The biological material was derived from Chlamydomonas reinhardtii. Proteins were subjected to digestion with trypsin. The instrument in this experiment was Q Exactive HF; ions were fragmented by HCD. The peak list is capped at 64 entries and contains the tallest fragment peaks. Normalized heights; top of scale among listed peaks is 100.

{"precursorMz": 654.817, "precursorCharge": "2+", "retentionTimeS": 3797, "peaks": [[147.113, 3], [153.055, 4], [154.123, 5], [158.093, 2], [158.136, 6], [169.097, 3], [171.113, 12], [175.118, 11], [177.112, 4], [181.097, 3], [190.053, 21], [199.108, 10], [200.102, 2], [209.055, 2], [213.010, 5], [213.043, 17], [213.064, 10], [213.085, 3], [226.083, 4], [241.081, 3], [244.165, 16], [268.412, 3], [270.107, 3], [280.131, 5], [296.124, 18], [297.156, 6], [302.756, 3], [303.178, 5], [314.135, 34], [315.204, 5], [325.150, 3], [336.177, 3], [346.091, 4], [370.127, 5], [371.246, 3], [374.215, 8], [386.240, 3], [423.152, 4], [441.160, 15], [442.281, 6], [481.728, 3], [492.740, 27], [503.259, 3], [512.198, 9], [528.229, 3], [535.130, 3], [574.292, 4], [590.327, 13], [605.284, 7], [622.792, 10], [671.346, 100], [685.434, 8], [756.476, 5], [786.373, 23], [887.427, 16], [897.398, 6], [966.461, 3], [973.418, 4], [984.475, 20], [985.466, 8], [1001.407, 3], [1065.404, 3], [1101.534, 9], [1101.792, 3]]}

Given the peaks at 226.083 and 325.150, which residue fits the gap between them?
Spacing 99.067 -> valine (V), residue mass 99.068.

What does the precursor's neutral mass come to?
1307.619 Da, obtained as 2 × (m/z − 1.00728).

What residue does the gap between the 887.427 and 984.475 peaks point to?
The peaks are 97.048 apart, matching proline (P) with residue mass 97.053.

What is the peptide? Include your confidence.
{"[-17.0265]-QNVPTDPAEAQR": "high"}

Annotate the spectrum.
158.093 (y1-NH3); 169.097 (PA internal); 171.113 (PT-CO internal); 175.118 (y1); 181.097 (PT-H2O internal); 199.108 (PT internal); 200.102 (AQ internal); 209.055 (b2-NH3); 213.085 (DP internal); 226.083 (b2); 296.124 (PTD-H2O internal); 297.156 (a3); 303.178 (y2); 314.135 (PTD internal); 325.150 (b3); 336.177 (y6++); 374.215 (y3); 492.740 (y9++); 503.259 (y4); 574.292 (y5); 671.346 (y6); 786.373 (y7); 887.427 (y8); 966.461 (y9-H2O); 984.475 (y9)